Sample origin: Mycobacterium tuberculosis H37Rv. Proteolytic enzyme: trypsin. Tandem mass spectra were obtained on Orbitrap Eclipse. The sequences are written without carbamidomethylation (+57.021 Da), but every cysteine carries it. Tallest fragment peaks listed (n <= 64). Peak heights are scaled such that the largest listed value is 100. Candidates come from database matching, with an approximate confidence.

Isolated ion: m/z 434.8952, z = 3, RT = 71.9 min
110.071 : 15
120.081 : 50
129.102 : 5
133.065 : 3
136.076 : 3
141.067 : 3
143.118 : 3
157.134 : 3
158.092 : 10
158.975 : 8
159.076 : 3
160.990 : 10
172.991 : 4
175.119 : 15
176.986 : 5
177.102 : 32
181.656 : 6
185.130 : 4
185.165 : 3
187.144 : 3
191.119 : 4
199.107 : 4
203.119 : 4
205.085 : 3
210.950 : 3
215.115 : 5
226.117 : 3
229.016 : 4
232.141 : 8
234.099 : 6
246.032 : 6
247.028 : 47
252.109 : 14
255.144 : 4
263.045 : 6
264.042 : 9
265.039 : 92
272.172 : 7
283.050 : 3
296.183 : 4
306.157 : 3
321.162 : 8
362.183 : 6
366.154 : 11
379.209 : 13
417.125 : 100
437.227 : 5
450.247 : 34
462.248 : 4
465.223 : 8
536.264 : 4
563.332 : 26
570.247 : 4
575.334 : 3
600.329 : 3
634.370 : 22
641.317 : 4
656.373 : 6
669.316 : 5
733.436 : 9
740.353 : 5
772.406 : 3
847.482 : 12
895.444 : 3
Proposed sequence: GFGGHNVALAFGR - 0.50; else GFGGHNVAIAFGR - 0.50
Leucine and isoleucine cannot be told apart here.
Measured neutral mass: 1301.664 Da
Explained peaks, taking the likeliest candidate:
imm(H)	110.071
imm(F)	120.081
y1-NH3	158.092
y1	175.119
a2	177.102
y2-NH3	215.115
y2	232.141
int(GGH)	252.109
y3-NH3	362.183
int(GGHN)	366.154
y3	379.209
y4	450.247
y5	563.332
b6	570.247
y6	634.370
a7	641.317
b7	669.316
y7	733.436
b8	740.353
y8	847.482